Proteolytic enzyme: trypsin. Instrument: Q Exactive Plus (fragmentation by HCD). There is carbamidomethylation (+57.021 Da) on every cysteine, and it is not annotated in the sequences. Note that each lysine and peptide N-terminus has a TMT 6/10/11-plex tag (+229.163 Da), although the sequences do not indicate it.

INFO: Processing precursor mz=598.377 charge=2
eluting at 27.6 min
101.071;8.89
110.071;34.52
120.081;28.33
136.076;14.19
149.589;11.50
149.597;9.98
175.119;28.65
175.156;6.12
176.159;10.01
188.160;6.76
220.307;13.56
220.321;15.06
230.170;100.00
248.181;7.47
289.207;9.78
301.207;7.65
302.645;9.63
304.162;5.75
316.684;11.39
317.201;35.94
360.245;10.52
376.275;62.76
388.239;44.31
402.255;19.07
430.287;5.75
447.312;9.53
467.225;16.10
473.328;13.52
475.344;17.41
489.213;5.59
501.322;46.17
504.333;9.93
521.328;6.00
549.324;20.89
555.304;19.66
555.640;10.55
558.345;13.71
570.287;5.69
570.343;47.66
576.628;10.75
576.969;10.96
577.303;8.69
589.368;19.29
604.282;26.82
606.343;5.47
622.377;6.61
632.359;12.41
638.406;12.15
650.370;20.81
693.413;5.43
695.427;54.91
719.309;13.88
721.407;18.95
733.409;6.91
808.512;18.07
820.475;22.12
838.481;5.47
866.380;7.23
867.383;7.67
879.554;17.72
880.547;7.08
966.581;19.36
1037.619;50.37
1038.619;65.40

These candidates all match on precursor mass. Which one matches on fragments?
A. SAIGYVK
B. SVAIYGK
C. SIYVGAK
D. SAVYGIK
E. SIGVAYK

SAIGYVK, listed as A.

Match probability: 99%
Peak annotations: 230.170 = tag ion, 376.275 = y1, 695.427 = y4, 501.322 = b3, 388.239 = b2, 317.201 = b1, 820.475 = b6, 589.368 = parent-H2O²⁺, 721.407 = b5, 808.512 = y5, 879.554 = y6, 475.344 = y2, 136.076 = Y immonium, 558.345 = b4, 473.328 = a3, 638.406 = y3, 360.245 = a2, 289.207 = a1, 693.413 = a5
Likely co-fragmented peptide: ATFTM[+15.9949]QFDHYER (3+), giving 175.119 = y1, 304.162 = y2, 402.255 = b2, 467.225 = y3, 549.324 = b3, 604.282 = y4, 650.370 = b4, 719.309 = y5, 866.380 = y6